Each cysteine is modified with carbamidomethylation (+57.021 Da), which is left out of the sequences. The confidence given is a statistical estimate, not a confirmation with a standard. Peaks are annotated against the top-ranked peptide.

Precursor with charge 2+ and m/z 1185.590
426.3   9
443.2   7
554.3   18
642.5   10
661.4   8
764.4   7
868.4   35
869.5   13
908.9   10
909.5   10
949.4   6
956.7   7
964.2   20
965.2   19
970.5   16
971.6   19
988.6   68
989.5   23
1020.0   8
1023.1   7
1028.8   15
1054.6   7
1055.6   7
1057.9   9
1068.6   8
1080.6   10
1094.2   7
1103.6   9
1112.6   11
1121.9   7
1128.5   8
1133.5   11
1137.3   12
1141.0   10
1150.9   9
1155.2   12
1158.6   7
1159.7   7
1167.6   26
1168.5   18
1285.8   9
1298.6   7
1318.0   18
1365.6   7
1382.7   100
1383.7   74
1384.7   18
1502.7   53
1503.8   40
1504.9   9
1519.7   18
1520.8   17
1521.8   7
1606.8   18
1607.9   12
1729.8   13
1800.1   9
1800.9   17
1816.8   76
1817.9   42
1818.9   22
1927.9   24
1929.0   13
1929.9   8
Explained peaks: 426.3 -> b(5), 443.2 -> y(4), 554.3 -> b(6), 642.5 -> y(6), 764.4 -> b(8), 868.4 -> y(8), 869.5 -> y(8) 13C, 908.9 -> y(18)(2+), 970.5 -> b(10)-18, 971.6 -> b(10)-17, 988.6 -> b(10), 989.5 -> b(10) 13C, 1028.8 -> b(21)(2+), 1054.6 -> y(10), 1068.6 -> b(11)-17, 1112.6 -> b(23)(2+), 1137.3 -> y(23)(2+), 1285.8 -> y(13), 1298.6 -> b(14)-18, 1365.6 -> y(14)-17, 1382.7 -> y(14), 1383.7 -> y(14) 13C, 1502.7 -> b(16), 1503.8 -> b(16) 13C, 1519.7 -> y(15), 1520.8 -> y(15) 13C, 1606.8 -> y(16), 1607.9 -> y(16) 13C, 1816.8 -> y(18), 1817.9 -> y(18) 13C, 1927.9 -> b(20), 1929.0 -> b(20) 13C
Rank 1: PSAAVQPLSHPSGSGEPEAQQPAK
Assignment confidence: 0.99
Monoisotopic mass: 2369.1612 Da
Bond coverage: 13 of 23
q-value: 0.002
Neutral mass: 2369.165 Da
Stretches of unproven order: S2-V5, P7-L8, S12-S14, G15-E16, P17-E18, A19-Q20, P22-A23

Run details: The sample was sourced from Canis lupus familiaris. The proteins were cleaved with trypsin. Mass spectrometer used: LTQ Orbitrap Elite. Expect fragment mass errors of up to 0.5 m/z.